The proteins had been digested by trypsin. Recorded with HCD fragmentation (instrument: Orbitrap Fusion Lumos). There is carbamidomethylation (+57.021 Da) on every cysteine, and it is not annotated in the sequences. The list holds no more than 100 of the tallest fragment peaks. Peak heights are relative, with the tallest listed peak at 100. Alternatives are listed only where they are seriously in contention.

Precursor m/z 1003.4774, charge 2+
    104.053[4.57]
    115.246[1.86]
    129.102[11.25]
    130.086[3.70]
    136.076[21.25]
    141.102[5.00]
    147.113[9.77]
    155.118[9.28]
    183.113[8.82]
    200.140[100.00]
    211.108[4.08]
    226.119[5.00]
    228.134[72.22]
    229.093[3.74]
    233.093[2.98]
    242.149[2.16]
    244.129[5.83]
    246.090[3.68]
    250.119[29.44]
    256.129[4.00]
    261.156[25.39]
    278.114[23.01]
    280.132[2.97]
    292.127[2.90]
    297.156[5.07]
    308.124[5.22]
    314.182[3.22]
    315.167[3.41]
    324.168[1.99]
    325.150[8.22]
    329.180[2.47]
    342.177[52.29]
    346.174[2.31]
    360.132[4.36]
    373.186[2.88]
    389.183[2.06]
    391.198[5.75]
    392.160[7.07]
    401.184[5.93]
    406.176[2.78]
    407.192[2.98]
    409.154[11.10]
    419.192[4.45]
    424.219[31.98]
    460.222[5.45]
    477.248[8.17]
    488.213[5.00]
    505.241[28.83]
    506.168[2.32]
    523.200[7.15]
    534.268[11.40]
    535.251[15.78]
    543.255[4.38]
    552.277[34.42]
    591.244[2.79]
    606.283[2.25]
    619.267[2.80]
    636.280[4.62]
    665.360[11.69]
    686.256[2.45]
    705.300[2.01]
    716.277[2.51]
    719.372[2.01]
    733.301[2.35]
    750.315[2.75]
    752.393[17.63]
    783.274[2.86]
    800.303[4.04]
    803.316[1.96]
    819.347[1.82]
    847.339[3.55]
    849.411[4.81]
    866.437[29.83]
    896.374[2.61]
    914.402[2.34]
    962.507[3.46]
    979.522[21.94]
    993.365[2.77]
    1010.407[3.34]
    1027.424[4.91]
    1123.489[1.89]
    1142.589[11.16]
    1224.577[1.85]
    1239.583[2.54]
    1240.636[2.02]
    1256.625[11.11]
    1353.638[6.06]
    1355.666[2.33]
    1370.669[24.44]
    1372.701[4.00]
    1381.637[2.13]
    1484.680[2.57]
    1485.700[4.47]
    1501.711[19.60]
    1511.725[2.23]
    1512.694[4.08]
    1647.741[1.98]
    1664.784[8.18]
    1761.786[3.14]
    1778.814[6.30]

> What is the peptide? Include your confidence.
NINYMNNYLNSIQYNK - very high

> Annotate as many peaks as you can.
104.053 = imm M, 129.102 = y1-H2O, 130.086 = y1-NH3, 136.076 = imm Y, 147.113 = y1, 200.140 = a2, 211.108 = b2-NH3, 228.134 = b2, 229.093 = internal NN, 242.149 = internal IQ, 244.129 = y2-NH3, 246.090 = internal MN, 250.119 = internal NY-CO, 261.156 = y2, 278.114 = internal NY, 292.127 = internal QY, 297.156 = internal LNS-H2O, 314.182 = a3, 315.167 = internal LNS, 324.168 = b3-H2O, 325.150 = b3-NH3, 329.180 = internal SIQ, 342.177 = b3, 360.132 = internal MNN, 391.198 = internal INY, 392.160 = internal NNY, 407.192 = y3-NH3, 409.154 = internal NYM, 424.219 = y3, 477.248 = a4, 488.213 = b4-NH3, 505.241 = b4, 523.200 = internal NYMN, 534.268 = y4-H2O, 535.251 = y4-NH3, 552.277 = y4, 636.280 = b5, 665.360 = y5, 733.301 = b6-NH3, 752.393 = y6, 847.339 = b7-NH3, 849.411 = y7-NH3, 866.437 = y7, 979.522 = y8, 1010.407 = b8-NH3, 1027.424 = b8, 1123.489 = b9-NH3, 1142.589 = y9, 1256.625 = y10, 1353.638 = y11-NH3, 1370.669 = y11, 1484.680 = y12-NH3, 1501.711 = y12, 1647.741 = y13-NH3, 1664.784 = y13, 1761.786 = y14-NH3, 1778.814 = y14

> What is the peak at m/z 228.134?
The peak at m/z 228.134 comes from b2, that is, the first 2 residues (NI), charge 1+.

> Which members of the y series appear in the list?
y1, y2, y3, y4, y5, y6, y7, y8, y9, y10, y11, y12, y13 and y14.

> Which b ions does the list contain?
b2, b3, b4, b5 and b8.